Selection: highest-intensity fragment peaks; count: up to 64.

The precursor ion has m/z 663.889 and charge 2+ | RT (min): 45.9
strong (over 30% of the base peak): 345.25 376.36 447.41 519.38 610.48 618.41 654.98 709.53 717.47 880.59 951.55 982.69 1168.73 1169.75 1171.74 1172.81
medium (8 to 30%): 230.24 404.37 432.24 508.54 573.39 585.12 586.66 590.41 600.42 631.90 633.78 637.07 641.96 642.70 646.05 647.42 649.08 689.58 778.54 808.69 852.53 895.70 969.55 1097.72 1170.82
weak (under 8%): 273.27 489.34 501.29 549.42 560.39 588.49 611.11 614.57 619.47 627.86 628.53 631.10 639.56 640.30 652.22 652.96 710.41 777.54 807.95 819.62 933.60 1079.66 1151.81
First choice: [TMT6plex]-DSSVVYAK[TMT6plex] (0.99)
Modified residues: a TMT 6/10/11-plex tag on the N-terminus and a TMT 6/10/11-plex tag on K8; Elemental formula: C54[13C]8H101N11[15N]2O18; Monoisotopic mass: 1325.7597 Da; Explained intensity: 60%; Bonds covered: 7 of 7; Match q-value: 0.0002; Source protein: Zinc finger and BTB domain-containing protein 21 (ZBTB21, Q9ULJ3); Position in protein: 211-218; Species: Homo sapiens; Measured neutral mass: 1325.763 Da; Order taken from the database: none
Ion assignments:
376.36	y1
447.41	y2
610.48	y3
709.53	y4
808.69	y5
895.70	y6
982.69	y7
345.25	b1
432.24	b2
519.38	b3
618.41	b4
717.47	b5
880.59	b6
951.55	b7
501.29	b3-H2O
600.42	b4-H2O
933.60	b7-H2O
404.37	a2
590.41	a4
852.53	a6
654.98	prec-H2O++
619.47	b4 isotope
710.41	y4 isotope

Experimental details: The sample was prepared from Homo sapiens. Sample conditions: run type: fraction series; strain: Jurkat; material: cells; health: T-cell acute lymphoblastic leukemia cell line; time: 4 hours; tmt channels: vehicle (DMSO) x3, ALV1 1 µM, ALV2 1 µM; fraction: 18. Proteins were digested with trypsin. Fragmentation by CID; spectra measured on Orbitrap Fusion Lumos. Low-resolution MS/MS; allow 0.5 m/z on fragment masses.